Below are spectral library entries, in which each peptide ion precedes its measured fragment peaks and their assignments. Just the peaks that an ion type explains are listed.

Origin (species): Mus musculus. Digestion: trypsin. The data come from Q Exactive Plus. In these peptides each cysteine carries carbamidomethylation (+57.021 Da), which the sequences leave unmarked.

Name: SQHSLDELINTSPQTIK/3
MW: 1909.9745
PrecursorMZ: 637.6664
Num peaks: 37
147.113 18 y1
173.128 15 internal-SL-CO
183.113 5 internal-SL-H2O
201.123 12 internal-SL
216.097 16 b2
225.097 5 internal-HS
226.118 14 internal-PQ
228.133 5 internal-IN
245.076 5 internal-DE
293.680 5 y5++
309.155 15 internal-PQT-H2O
320.170 6 internal-HSL-H2O
327.166 14 internal-PQT
338.181 15 internal-HSL
353.154 17 b3
361.244 17 y3
435.736 5 y8-H2O++
440.188 6 b4
440.251 5 internal-PQTI
455.718 6 b8++
535.258 12 b5-H2O
586.354 74 y5
655.383 5 y6-H2O
668.300 21 b6
673.388 39 y6
769.346 6 a7
774.432 38 y7
779.329 12 b7-H2O
797.339 89 b7
870.466 23 y8-H2O
871.451 27 y8-NH3
882.432 16 a8
888.478 92 y8
892.412 19 b8-H2O
910.426 100 b8
1001.568 9 y9
1023.508 6 b9
Probability: 99%

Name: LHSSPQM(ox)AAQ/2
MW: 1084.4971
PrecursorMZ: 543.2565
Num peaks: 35
84.045 19 imm. Q-NH3
86.097 8 imm. L/I
101.071 18 imm. Q
110.072 18 imm. H
115.087 8 internal-AA-CO
130.050 52 y1-NH3
143.082 11 internal-AA
147.076 100 y1
191.085 4 internal-M(ox)A-CO
201.087 12 y2-NH3
218.114 32 y2
219.080 8 internal-M(ox)A
226.118 6 internal-PQ
251.150 22 b2
289.151 5 y3
312.130 3 internal-HSS
325.667 23 b6++
338.183 4 b3
373.153 6 internal-PQM(ox)
390.179 17 b7-H2O++
390.675 14 b7-NH3++
399.185 71 b7++
407.203 8 b4-H2O
425.216 5 b4
425.698 4 b8-H2O++
434.703 10 b8++
444.191 6 internal-PQM(ox)A
515.227 4 internal-PQM(ox)AA
650.325 30 b6
733.360 3 b7-CH4SO
797.362 12 b7
804.397 6 b8-CH4SO
868.397 11 b8
875.442 6 b9-CH4SO
939.430 9 b9
Probability: 99%